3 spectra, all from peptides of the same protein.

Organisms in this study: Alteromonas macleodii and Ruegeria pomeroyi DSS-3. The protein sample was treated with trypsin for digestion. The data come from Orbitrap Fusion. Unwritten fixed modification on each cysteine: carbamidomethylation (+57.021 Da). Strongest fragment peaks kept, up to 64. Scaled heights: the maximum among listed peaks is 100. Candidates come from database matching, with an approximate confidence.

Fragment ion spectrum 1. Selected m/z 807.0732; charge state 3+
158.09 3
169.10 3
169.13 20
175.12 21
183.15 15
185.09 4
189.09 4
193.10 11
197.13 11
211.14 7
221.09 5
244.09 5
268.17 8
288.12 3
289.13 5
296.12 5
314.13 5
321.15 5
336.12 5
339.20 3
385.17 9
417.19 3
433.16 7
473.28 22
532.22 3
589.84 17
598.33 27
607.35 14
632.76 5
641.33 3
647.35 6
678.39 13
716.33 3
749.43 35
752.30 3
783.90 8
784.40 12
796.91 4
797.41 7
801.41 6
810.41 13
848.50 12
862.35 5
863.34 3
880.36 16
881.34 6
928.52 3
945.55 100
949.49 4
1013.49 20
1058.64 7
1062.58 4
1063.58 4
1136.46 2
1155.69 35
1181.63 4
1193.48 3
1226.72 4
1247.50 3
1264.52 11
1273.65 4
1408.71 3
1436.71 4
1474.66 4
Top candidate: GYDQCKQPSEAPLPVAAGYLVR (confidence 0.99)
Fragment ions: y(1) = 175.12; y(5) = 607.35; y(6) = 678.39; y(7) = 749.43; y(8) = 848.50; y(9) = 945.55; y(9)++ = 473.28; y(10) = 1058.64; y(11) = 1155.69; y(12) = 1226.72; b(2) = 221.09; b(3) = 336.12; b(6) = 752.30; b(7) = 880.36; b(10) = 1193.48; b(11) = 1264.52; b(11)++ = 632.76; b(13) = 1474.66; y(1)-NH3 = 158.09; y(9)-NH3 = 928.52; b(7)-H2O = 862.35; b(7)-NH3 = 863.34; b(11)-NH3 = 1247.50; a(2) = 193.10; int AP = 169.10; int PV-CO = 169.13; int PL-CO = 183.15; int PS = 185.09; int PV = 197.13; int PL = 211.14; int DQ = 244.09; int PVA = 268.17; int SEA = 288.12; int CK = 289.13; int PSE-H2O = 296.12; int PSE = 314.13; int PVAA = 339.20; int PSEA = 385.17; int QCK = 417.19
Likely also present: TSEDVLRPDLFYR [z=2] - b(2) = 189.09; b(4) = 433.16; b(5) = 532.22; y(4) = 598.33; b(7) = 801.41; y(6) = 810.41; b(9) = 1013.49; b(11) = 1273.65; b(12) = 1436.71

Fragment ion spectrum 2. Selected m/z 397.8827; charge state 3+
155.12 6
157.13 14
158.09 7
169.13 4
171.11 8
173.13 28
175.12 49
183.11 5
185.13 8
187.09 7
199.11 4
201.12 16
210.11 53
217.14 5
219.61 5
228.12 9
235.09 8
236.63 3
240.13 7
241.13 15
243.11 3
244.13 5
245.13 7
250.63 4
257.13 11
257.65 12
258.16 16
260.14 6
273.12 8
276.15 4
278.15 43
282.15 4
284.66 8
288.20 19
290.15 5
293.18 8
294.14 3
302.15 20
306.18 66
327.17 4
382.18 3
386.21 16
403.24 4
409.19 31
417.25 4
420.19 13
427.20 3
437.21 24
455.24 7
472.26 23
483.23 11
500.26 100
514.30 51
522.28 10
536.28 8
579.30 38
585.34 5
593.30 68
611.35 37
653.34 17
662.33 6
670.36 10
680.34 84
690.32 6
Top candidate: TRQNLGLMMK (confidence 0.99)
Fragment ions: y(2) = 278.15; y(3) = 409.19; y(4) = 522.28; y(5) = 579.30; b(2) = 258.16; b(3) = 386.21; b(4) = 500.26; b(4)++ = 250.63; b(6) = 670.36; y(2)-H2O = 260.14; b(2)-NH3 = 241.13; b(4)-NH3 = 483.23; b(6)-NH3 = 653.34; b(6)-NH3++ = 327.17; a(4) = 472.26; int GLM = 302.15
Likely also present: LSGVFDR [z=2] - y(1) = 175.12; b(2) = 201.12; y(2) = 290.15; y(3) = 437.21; y(4) = 536.28; y(5) = 593.30; y(6) = 680.34

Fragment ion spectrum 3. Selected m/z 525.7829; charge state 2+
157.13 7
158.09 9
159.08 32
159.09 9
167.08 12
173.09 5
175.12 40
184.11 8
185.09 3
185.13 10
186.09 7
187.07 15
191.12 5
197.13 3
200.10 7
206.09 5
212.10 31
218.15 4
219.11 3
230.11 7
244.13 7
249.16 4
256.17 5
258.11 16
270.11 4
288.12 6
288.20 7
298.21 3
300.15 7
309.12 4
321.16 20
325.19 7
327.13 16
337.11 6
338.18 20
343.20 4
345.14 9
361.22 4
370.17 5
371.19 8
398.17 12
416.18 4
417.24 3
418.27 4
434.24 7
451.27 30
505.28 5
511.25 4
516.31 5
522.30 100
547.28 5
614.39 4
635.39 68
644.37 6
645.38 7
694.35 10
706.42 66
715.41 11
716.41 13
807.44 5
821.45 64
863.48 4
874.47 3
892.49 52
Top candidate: GTADALALYR (confidence 0.99)
Fragment ions: y(1) = 175.12; y(2) = 338.18; y(3) = 451.27; y(4) = 522.30; y(5) = 635.39; y(6) = 706.42; y(7) = 821.45; y(8) = 892.49; b(2) = 159.08; b(3) = 230.11; b(4) = 345.14; b(5) = 416.18; y(1)-NH3 = 158.09; y(2)-NH3 = 321.16; y(3)-NH3 = 434.24; y(4)-NH3 = 505.28; y(8)-H2O = 874.47; b(3)-H2O = 212.10; b(4)-H2O = 327.13; b(5)-H2O = 398.17; b(6)-H2O = 511.25; int AL-CO = 157.13; int TA = 173.09; int AL = 185.13; int AD = 187.07; int ALA = 256.17; int ADA = 258.11; int LAL = 298.21; int DAL = 300.15; int ADAL = 371.19

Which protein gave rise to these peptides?
Cobaltochelatase subunit CobT (SPO2855, Q5LPJ3, Ruegeria pomeroyi).

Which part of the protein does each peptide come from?
GTADALALYR (64-73), GYDQCKQPSEAPLPVAAGYLVR (130-151), TRQNLGLMMK (491-500).

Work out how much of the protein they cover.
7% of the sequence (42 out of 625 residues).